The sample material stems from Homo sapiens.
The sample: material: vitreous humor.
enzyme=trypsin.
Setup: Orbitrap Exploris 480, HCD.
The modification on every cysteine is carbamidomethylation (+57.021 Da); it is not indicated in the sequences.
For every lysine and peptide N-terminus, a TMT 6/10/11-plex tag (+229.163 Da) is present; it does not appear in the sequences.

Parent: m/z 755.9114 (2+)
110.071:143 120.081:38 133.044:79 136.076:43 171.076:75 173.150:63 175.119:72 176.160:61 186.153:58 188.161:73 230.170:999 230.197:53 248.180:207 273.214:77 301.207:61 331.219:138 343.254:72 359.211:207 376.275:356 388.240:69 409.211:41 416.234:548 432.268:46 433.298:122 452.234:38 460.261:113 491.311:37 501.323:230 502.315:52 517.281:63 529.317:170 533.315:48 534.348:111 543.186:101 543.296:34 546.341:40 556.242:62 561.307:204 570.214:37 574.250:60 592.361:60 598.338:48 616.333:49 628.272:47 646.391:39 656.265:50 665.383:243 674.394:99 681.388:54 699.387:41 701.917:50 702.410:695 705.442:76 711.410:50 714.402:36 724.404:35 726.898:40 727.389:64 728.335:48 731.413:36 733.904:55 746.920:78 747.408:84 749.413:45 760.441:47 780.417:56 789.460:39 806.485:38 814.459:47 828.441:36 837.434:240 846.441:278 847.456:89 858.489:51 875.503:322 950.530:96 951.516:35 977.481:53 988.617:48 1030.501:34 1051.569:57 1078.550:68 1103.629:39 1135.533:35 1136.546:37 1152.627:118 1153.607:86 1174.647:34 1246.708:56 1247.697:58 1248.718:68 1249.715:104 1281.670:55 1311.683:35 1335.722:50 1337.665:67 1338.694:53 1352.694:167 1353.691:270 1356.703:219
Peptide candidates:
1) ETTLGDMTGK, firm, 99%
Error: -2.1 ppm | Matched intensity: 39% | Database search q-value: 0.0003 | Protein: Phosphatidylinositol-glycan-specific phospholipase D (GPLD1, P80108) | Protein's organism: Homo sapiens | Neutral mass: 1509.808 Da
Assigned peaks:
m/z 230.170: tag ion
m/z 376.275: y1
m/z 846.441: b6
m/z 665.383: y4
m/z 837.434: y6
m/z 359.211: b1
m/z 561.307: b3
m/z 331.219: a1
m/z 433.298: y2
m/z 1152.627: y9
m/z 460.261: b2
m/z 534.348: y3
m/z 674.394: b4
m/z 950.530: y7
m/z 747.408: precursor-NH3++
m/z 746.920: precursor-H2O++
m/z 1078.550: b8
m/z 517.281: y8-H2O++
m/z 1051.569: y8
m/z 780.417: y5
m/z 977.481: b7
m/z 533.315: a3
m/z 432.268: a2
m/z 1136.546: b9 13C
m/z 731.413: b5
m/z 828.441: b6-H2O
m/z 1135.533: b9
m/z 543.296: b3-H2O